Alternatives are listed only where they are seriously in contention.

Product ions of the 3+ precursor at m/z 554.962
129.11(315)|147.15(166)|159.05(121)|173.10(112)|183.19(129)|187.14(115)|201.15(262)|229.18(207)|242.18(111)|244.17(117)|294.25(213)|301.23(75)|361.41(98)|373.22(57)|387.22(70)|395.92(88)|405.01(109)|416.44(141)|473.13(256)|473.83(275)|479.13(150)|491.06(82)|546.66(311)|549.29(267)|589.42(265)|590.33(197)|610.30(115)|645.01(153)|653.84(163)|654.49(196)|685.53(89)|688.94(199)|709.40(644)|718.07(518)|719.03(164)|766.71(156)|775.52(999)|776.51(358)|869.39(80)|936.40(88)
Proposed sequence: LDQELKEQQKEFK
Estimated probability: 0.99
Calculated mass: 1661.8625 Da; Share of listed intensity explained: 48%; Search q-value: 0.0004; Source protein: C-Jun-amino-terminal kinase-interacting protein 4 (Spag9, Q58A65); Protein positions: 737-749; Protein's organism: Mus musculus; Order not shown by the fragments: L5-K6, E7-E11
Peak assignments:
ion	m/z
y1-H2O	129.11
y1	147.15
a2	201.15
b2	229.18
y2	294.25
y9-H2O(3+)	387.22
y11(3+)	479.13
parent-H2O(3+)	549.29
y9(2+)	589.42
y10-H2O(2+)	645.01
y10(2+)	653.84
b11(2+)	685.53
y11(2+)	718.07
y12(2+)	775.52
y7	936.40

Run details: Sample source (organism): Mus musculus. Conditions of this sample: strain: Swiss; material: brain synaptic membrane fraction; time: postnatal day 15. For digestion, trypsin was used. Spectra were recorded on Orbitrap Fusion using HCD fragmentation. Fragment m/z values are accurate only to about 0.5.